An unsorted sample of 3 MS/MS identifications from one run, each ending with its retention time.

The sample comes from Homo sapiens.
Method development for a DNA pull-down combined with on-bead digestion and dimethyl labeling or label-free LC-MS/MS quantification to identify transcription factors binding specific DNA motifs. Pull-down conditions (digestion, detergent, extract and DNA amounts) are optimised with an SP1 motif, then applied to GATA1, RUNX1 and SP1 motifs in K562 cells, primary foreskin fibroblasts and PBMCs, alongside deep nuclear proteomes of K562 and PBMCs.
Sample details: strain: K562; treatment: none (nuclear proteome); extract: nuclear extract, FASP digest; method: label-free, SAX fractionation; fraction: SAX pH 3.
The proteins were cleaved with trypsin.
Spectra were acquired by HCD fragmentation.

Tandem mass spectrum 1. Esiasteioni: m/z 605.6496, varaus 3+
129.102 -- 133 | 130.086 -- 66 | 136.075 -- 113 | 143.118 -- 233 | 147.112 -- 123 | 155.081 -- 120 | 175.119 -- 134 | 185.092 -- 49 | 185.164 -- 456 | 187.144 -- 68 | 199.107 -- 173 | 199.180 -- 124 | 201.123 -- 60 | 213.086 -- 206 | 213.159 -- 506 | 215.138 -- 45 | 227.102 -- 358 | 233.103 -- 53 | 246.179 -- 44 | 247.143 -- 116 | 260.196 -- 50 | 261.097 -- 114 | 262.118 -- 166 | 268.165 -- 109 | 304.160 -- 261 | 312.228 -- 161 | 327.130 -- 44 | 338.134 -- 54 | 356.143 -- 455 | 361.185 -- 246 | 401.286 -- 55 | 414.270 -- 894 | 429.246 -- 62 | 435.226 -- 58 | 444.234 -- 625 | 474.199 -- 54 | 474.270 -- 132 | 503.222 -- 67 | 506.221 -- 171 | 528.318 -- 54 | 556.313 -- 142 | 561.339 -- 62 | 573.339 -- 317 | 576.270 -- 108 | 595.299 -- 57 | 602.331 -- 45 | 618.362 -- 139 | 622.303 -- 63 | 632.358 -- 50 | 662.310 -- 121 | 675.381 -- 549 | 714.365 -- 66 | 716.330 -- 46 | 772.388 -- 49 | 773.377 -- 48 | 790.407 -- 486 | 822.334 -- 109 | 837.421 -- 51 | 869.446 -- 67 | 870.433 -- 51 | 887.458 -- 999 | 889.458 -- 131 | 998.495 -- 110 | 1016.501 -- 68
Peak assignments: 147.112: y1, 260.196: y2, 414.270: y4, 561.339: y5, 618.362: y6, 675.381: y7, 790.407: y8, 887.458: y9, 444.234: y9²⁺, 1016.501: y10, 213.159: b2, 312.228: b3, 573.339: b5, 129.102: y1-H2O, 130.086: y1-NH3, 773.377: y8-NH3, 869.446: y9-H2O, 870.433: y9-NH3, 435.226: y9-H2O²⁺, 998.495: y10-H2O, 556.313: b5-NH3, 185.164: a2, 155.081: PG internal, 185.092: PD-CO internal, 199.107: PE-CO internal, 213.086: PD internal, 227.102: PE internal, 247.143: VF internal, 262.118: FN internal, 268.165: PGL internal, 327.130: PDGG internal, 338.134: PEE-H2O internal, 356.143: PEE internal, 361.185: VFN internal, 474.199: PDGGF internal, 474.270: LVFN internal
Matches:
#1 VLVFNPEEPDGGFPGLK (0.99)
Elution time: 147.3 minutes

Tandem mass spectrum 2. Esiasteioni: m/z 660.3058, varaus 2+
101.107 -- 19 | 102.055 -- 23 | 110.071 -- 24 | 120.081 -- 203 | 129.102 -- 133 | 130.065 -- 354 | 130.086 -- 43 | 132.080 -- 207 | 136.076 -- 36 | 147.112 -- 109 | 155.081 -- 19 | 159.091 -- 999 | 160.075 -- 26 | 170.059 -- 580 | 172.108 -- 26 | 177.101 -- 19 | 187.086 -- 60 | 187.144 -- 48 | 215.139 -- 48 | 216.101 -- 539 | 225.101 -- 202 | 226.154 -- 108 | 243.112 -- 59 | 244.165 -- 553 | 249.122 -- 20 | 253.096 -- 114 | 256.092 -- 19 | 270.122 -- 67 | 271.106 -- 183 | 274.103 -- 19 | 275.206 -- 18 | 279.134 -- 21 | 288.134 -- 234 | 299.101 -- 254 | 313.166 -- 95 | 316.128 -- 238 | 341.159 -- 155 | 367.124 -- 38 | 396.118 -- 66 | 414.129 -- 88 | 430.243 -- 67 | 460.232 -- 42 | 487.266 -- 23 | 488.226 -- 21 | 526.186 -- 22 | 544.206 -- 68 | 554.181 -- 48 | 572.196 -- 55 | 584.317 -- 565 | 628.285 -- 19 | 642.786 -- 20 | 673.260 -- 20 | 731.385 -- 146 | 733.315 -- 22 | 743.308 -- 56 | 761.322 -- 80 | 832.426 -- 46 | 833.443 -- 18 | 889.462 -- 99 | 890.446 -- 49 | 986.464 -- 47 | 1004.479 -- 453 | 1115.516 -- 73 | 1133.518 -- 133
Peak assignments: 147.112: y1, 244.165: y2, 430.243: y3, 487.266: y4, 584.317: y5, 731.385: y6, 832.426: y7, 889.462: y8, 1004.479: y9, 1133.518: y10, 316.128: b2, 129.102: y1-H2O, 130.086: y1-NH3, 226.154: y2-H2O, 986.464: y9-H2O, 1115.516: y10-H2O, 414.129: b3-NH3, 572.196: b5-NH3, 288.134: a2, 155.081: PG internal, 249.122: TF internal, 256.092: N(+0.98)GT-H2O internal, 274.103: N(+0.98)GT internal, 341.159: PGW internal, 488.226: FPGW internal, 101.107: K immonium, 102.055: E immonium, 120.081: F immonium, 159.091: W immonium
Matches:
#1 WEN(+0.98)GTFPGWPK (0.99)
Elution time: 105.0 minutes

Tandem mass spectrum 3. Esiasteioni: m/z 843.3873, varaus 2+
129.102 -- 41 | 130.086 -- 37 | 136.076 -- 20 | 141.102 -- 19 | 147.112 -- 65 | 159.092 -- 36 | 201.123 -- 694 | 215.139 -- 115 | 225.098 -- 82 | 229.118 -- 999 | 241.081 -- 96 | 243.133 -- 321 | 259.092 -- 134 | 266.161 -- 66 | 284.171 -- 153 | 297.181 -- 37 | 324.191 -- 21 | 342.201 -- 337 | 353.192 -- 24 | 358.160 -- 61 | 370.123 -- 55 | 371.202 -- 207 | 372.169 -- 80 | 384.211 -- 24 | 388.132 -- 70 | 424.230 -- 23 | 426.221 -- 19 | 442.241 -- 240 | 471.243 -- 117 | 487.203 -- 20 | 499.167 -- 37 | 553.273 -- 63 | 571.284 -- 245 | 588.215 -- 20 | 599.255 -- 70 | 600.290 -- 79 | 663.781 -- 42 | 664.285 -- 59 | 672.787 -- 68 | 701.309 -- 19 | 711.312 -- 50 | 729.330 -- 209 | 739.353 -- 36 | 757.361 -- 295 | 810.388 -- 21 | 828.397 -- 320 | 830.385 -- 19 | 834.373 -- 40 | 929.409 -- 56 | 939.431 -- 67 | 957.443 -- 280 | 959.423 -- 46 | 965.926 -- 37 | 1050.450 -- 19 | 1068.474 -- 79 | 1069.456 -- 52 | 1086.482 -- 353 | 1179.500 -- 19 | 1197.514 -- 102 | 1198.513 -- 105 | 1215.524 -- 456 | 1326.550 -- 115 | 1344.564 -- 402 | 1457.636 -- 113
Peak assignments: 147.112: y1, 284.171: y2, 371.202: y3, 442.241: y4, 571.284: y5, 757.361: y6, 828.397: y7, 957.443: y8, 1086.482: y9, 1215.524: y10, 1344.564: y11, 672.787: y11²⁺, 1457.636: y12, 229.118: b2, 342.201: b3, 471.243: b4, 600.290: b5, 729.330: b6, 929.409: b8, 129.102: y1-H2O, 130.086: y1-NH3, 266.161: y2-H2O, 353.192: y3-H2O, 424.230: y4-H2O, 553.273: y5-H2O, 739.353: y6-H2O, 810.388: y7-H2O, 939.431: y8-H2O, 1068.474: y9-H2O, 1069.456: y9-NH3, 1197.514: y10-H2O, 599.255: y10-H2O²⁺, 1326.550: y11-H2O, 663.781: y11-H2O²⁺, 324.191: b3-H2O, 711.312: b6-H2O, 201.123: a2, 834.373: precursor-H2O²⁺, 215.139: LE-CO internal, 225.098: SH internal, 241.081: EE-H2O internal, 243.133: LE internal, 259.092: EE internal, 370.123: EEE-H2O internal, 388.132: EEE internal, 159.092: W immonium, 664.285: y11-H2O²⁺ 13C, 1198.513: y10-H2O 13C
Matches:
#1 DLLEEEEAWEASHK (0.99)
Elution time: 84.2 minutes